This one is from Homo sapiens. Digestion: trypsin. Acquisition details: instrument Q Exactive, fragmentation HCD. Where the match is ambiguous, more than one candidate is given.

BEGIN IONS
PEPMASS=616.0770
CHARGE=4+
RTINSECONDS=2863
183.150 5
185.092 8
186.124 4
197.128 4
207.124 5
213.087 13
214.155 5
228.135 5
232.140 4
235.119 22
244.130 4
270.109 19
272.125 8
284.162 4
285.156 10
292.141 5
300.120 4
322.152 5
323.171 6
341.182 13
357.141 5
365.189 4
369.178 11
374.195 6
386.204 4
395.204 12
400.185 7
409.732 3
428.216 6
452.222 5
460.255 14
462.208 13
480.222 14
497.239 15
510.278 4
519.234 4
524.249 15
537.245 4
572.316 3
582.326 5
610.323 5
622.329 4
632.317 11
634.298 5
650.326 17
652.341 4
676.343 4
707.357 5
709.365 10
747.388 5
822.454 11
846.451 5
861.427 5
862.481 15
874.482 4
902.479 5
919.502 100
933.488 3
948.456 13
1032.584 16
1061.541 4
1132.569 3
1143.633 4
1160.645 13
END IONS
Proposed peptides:
1. GIPHSASPVSPDGVQIPLK(cam)EYGR, more likely than not
Neutral mass: 2460.279 Da
Fragment annotation: 185.092: SP internal, 197.128: PV internal, 207.124: PH-CO internal, 213.087: PD internal, 228.135: VQ internal, 232.140: y2, 235.119: PH internal, 270.109: PDG internal, 272.125: DGV internal, 284.162: SPV internal, 285.156: GVQ internal, 300.120: SPD internal, 322.152: PHS internal, 357.141: SPDG internal, 365.189: b8-H2O^2, 369.178: PDGV internal, 374.195: b8^2, 395.204: y3, 400.185: DGVQ internal, 460.255: y7^2, 480.222: PHSAS internal, 497.239: PDGVQ internal, 510.278: y13^3, 524.249: y4, 572.316: y15^3, 610.323: PDGVQI internal, 622.329: a7, 632.317: b7-H2O, 650.326: b7, 709.365: y5, 747.388: b8, 822.454: y6, 846.451: b9, 902.479: y7-NH3, 919.502: y7, 933.488: b10, 1032.584: y8, 1143.633: y9-NH3, 1160.645: y9